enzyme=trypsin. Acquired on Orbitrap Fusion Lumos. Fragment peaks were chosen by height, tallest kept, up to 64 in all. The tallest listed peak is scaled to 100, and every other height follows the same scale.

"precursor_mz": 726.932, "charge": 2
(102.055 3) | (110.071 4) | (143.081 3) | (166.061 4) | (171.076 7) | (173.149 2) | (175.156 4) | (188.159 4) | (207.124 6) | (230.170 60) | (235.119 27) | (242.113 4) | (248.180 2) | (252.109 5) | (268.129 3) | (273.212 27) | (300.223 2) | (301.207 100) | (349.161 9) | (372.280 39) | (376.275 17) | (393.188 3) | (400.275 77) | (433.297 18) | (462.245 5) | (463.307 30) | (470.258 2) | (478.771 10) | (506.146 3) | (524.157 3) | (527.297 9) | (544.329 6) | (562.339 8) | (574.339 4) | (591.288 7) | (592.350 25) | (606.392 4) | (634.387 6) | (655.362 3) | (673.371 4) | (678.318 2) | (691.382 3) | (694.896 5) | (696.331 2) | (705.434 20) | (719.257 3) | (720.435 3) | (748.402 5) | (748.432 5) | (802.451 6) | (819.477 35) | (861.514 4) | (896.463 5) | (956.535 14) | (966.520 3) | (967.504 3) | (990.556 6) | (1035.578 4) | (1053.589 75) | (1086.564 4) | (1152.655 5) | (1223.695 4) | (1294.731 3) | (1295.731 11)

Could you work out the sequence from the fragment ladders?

In neutral form, the 2+ precursor at m/z 726.932 has a mass of 1451.849 Da.

The y series is read from the C-terminus and starts from water plus a proton (19.018):
y1 376.275: +357.257 = K(+229.16)
y2 463.307: +87.032 = S
y3 592.350: +129.043 = E
y4 705.434: +113.084 = L/I
y5 819.477: +114.043 = N
y6 956.535: +137.058 = H
y7 1053.589: +97.054 = P
y8 1152.655: +99.066 = V
Subtracting the last y ion from MH+: 300.20 = A with the terminal +229.16

Reading the b ions from the N-terminus, with a proton (1.007) as the start:
b1 301.207: +300.200 = A with the terminal +229.16
b2 400.275: +99.068 = V
b4 634.387: +234.112 = a mass that would fit A + Y, or F + S, or H + P
b5 748.432: +114.045 = N
b6 861.514: +113.082 = L/I
b7 990.556: +129.042 = E
Taking water and the last b ion from MH+ leaves 444.29 = a mass that would fit K(+229.16) + S

Peptide match [TMT6plex]-AVPHNLESK[TMT6plex]; calc. mass 1451.850 Da. The ladders do not distinguish L from I.

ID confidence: 0.99
Fragment annotation:
376.275,y1 +K[TMT6plex]
463.307,y2 +S
592.350,y3 +E
705.434,y4 +L
819.477,y5 +N
956.535,y6 +H
478.771,y6²⁺
1053.589,y7 +P
527.297,y7²⁺
1152.655,y8 +V
301.207,b1 +[TMT6plex]-A
400.275,b2 +V
634.387,b4 +PH
748.432,b5 +N
861.514,b6 +L
990.556,b7 +E
574.339,y3-H2O
802.451,y5-NH3
470.258,y6-NH3²⁺
1035.578,y7-H2O
273.212,a1
372.280,a2
606.392,a4
720.435,a5
207.124,int. PH-CO
235.119,int. PH
252.109,int. HN
349.161,int. PHN
462.245,int. PHNL
591.288,int. PHNLE
678.318,int. PHNLES
102.055,immonium E
110.071,immonium H
230.170,whole tag